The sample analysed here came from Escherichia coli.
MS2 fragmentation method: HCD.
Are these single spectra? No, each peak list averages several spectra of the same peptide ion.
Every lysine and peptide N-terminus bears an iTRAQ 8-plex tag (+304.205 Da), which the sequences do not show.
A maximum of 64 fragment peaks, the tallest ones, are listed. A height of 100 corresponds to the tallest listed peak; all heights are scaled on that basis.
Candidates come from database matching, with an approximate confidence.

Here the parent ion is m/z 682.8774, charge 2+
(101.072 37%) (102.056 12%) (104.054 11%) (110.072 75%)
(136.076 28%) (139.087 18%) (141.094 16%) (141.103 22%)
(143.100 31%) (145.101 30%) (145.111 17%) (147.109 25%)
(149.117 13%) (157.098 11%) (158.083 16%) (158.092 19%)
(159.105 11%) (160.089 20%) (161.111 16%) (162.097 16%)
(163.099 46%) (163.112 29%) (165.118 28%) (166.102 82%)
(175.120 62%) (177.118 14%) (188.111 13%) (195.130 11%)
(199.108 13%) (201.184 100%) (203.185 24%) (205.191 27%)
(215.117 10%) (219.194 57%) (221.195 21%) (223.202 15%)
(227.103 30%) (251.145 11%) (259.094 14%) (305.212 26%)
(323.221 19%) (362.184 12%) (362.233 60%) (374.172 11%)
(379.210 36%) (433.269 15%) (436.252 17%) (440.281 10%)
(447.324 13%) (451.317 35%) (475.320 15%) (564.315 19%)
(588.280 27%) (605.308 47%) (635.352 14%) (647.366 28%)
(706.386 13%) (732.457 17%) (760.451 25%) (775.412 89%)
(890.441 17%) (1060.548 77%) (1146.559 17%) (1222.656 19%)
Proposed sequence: GIDGIPEFGR
Match probability: 0.99
Mods: only the fixed ones
Elemental formula: C54[13C]7H97N16[15N]O18
Calculated mass: 1363.7403 Da
Matched intensity: 30%
Protein match: Aspartate aminotransferase (aspC, P00509)
Order not fixed by the main ion series: P6-E7, F8-G9
Peak assignments:
175.120 → y1
379.210 → y3
605.308 → y5
775.412 → y7
890.441 → y8
362.233 → b1
475.320 → b2
647.366 → b4
760.451 → b5
158.092 → y1-NH3
215.117 → y2-NH3
362.184 → y3-NH3
588.280 → y5-NH3
447.324 → a2
732.457 → a5
374.172 → internal-PEF
102.056 → imm E
305.212 → tag ion